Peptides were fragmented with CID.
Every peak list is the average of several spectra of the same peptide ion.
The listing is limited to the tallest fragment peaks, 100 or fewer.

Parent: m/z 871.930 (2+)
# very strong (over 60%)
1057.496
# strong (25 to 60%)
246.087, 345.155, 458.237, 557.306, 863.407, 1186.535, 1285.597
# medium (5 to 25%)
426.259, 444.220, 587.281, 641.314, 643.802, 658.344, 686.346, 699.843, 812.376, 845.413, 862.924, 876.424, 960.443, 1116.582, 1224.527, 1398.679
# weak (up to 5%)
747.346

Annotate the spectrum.
y9: 1057.496
y10: 1186.535
b4: 458.237
p-NH3++: 863.407
y11: 1285.597
b3: 345.155
b2: 246.087
b5: 557.306
b6: 686.346
p-H2O++: 862.924
y12++: 699.843
int NVLV: 426.259
y7: 845.413
a6: 658.344
y12: 1398.679
y8: 960.443

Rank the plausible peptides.
1. MNVLVEPDVHDTFAR [almost certain]